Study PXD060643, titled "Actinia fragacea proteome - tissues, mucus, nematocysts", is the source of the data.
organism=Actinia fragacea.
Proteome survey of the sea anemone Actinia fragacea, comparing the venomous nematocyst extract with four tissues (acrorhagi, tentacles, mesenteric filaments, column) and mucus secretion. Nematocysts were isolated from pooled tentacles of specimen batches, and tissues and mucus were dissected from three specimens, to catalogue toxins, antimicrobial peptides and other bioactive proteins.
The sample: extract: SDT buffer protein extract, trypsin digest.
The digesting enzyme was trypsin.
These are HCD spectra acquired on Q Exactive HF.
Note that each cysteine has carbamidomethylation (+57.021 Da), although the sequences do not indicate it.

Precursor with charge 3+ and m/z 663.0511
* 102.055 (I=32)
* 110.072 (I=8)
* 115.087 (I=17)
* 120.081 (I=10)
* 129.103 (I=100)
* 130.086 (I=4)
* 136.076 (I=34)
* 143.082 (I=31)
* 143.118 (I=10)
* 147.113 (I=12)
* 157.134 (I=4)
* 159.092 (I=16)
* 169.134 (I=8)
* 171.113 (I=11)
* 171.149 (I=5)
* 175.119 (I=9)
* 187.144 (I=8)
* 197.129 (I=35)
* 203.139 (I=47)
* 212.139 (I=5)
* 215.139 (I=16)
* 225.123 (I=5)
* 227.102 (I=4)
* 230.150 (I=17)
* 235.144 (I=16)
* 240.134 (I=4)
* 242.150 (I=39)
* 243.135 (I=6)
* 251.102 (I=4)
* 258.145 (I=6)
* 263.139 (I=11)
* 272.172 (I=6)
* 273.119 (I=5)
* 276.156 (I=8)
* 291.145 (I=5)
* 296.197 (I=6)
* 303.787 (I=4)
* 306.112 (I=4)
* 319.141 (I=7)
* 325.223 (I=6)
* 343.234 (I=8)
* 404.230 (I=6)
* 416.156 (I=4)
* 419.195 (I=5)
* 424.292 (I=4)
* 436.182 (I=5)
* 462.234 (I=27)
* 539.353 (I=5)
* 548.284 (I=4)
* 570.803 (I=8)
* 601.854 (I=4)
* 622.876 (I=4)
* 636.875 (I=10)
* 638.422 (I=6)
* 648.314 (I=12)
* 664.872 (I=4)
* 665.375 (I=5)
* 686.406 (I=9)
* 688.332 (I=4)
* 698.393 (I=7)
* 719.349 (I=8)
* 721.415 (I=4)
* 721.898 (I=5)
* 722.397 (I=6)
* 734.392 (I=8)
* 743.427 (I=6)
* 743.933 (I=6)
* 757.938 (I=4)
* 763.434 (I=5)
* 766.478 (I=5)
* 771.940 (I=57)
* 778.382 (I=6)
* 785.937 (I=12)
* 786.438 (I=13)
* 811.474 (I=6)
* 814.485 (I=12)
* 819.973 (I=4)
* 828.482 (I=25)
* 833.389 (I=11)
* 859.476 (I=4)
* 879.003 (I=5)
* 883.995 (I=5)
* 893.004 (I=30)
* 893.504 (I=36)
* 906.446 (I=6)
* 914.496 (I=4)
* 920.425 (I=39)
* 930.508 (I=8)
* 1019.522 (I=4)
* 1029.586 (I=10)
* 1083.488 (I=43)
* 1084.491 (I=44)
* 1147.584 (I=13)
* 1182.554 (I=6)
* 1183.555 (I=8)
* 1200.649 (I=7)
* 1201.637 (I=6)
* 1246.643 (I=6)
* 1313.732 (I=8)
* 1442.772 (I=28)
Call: LTKPVVGAIQGHAVGGGLELA - 99%
Calculated monoisotopic mass: 1986.1262 Da | Error: +2.6 ppm | Intensity explained: 34% | Cleavages seen: 12 of 20
Fragment assignments: 102.055 (immonium E) | 110.072 (immonium H) | 187.144 (a2) | 197.129 (b2-H2O) | 203.139 (y2) | 215.139 (b2) | 242.150 (internal GAI) | 296.197 (internal PVV) | 325.223 (b3-H2O) | 343.234 (b3) | 424.292 (internal KPVV) | 539.353 (b5) | 636.875 (b13 2+) | 638.422 (b6) | 686.406 (b14 2+) | 743.427 (b16 2+) | 743.933 (b16 2+ iso1) | 763.434 (b17-NH3 2+) | 766.478 (b8) | 771.940 (b17 2+) | 786.438 (y9) | 819.973 (b18-NH3 2+) | 828.482 (b18 2+) | 883.995 (b19-H2O 2+) | 893.004 (b19 2+) | 893.504 (b19 2+ iso1)